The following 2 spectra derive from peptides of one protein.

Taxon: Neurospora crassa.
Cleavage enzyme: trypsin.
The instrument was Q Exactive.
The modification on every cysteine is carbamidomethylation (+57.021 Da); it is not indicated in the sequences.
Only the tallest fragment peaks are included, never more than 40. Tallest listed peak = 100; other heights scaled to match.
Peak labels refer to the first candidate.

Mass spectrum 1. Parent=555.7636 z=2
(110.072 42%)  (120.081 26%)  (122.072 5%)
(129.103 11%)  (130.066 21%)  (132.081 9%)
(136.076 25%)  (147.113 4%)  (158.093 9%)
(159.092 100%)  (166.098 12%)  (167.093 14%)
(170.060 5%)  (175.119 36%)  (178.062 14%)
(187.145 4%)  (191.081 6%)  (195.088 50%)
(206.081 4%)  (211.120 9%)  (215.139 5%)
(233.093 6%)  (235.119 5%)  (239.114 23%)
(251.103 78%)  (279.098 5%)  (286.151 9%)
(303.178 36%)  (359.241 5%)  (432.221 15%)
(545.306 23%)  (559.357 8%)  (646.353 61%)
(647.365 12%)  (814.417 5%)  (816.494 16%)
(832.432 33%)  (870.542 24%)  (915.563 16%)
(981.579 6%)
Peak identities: 175.119 y1, 303.178 y2, 432.221 y3, 545.306 y4, 646.353 y5, 832.432 y6, 279.098 b2, 158.093 y1-NH3, 286.151 y2-NH3, 814.417 y6-H2O, 251.103 a2, 187.145 int(TI-CO), 215.139 int(TI), 136.076 Y immonium, 159.092 W immonium
Call: DYWTIEQR (confident)

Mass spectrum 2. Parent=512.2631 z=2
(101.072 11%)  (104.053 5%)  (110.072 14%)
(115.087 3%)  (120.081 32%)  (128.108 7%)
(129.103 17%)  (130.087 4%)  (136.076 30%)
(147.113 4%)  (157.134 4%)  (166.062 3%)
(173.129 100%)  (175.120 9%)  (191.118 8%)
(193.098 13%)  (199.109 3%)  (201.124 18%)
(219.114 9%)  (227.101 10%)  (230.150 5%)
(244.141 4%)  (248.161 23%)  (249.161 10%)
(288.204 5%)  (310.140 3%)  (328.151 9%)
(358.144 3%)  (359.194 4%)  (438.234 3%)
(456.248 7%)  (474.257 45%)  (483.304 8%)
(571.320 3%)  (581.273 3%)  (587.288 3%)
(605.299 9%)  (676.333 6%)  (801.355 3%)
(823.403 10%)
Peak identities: 147.113 y1, 248.161 y2, 474.257 y4, 605.299 y5, 676.333 y6, 823.403 y7, 201.124 b2, 129.103 y1-H2O, 130.087 y1-NH3, 230.150 y2-H2O, 359.194 y3-H2O, 456.248 y4-H2O, 587.288 y5-H2O, 173.129 a2, 191.118 int(FA-CO), 199.109 int(PE-CO), 219.114 int(FA), 227.101 int(PE), 310.140 int(PET-H2O), 328.151 int(PET), 358.144 int(MPE), 104.053 M immonium, 120.081 F immonium
Call: TVFAMPETK (confident)

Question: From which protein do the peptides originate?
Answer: Small ribosomal subunit protein mS47 (ehd3, Q1K7A4).

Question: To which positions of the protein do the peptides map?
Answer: TVFAMPETK (190-198), DYWTIEQR (263-270).

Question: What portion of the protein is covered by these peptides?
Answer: 17 of its 508 residues (3%).